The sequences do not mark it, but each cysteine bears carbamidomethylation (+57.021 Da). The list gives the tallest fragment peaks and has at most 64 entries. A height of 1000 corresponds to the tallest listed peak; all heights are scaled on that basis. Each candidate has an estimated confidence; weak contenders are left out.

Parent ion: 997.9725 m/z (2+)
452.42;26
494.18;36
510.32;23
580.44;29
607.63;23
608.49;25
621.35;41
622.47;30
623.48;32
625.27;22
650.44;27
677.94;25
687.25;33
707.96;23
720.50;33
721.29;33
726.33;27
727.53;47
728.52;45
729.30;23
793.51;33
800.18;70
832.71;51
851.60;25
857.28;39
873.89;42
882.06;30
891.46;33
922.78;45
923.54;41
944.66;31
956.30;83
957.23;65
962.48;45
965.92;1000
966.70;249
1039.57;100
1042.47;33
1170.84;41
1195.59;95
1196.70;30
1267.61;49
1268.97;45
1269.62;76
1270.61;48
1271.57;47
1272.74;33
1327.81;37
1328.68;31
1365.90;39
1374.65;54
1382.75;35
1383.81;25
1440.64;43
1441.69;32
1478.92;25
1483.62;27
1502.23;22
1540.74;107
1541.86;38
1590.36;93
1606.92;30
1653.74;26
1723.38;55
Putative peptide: [+42.0106]-DTEELGIGVGDFVSFDPR
Match confidence: 90%
Monoisotopic mass: 1993.9269 Da | Precursor mass error: +1.8 ppm | Intensity explained: 13% | Bond coverage: 6 of 17 | Protein match: Putative aminopeptidase YhfE (yhfE, O07603) | Organism: Bacillus subtilis | Observed mass: 1993.930 Da | Stretches of unproven order: D1-G6, G10-F12, S14-R18
Matched peaks: 621.35 is y5, 720.50 is y6, 1039.57 is y9, 1195.59 is y11, 687.25 is b6, 857.28 is b8, 956.30 is b9, 1374.65 is b13, 1196.70 is y11+i

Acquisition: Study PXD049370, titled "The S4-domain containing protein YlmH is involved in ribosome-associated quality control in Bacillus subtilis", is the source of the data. The sample is from Bacillus subtilis subsp. subtilis str. 168. The sample: strain: 168; material: cells; medium: LB; extract: anti-FLAG affinity pull-down, in-gel tryptic digest. For digestion, trypsin was used. The data come from Q Exactive Plus. Fragments were measured at unit resolution, so match them within 0.5 m/z.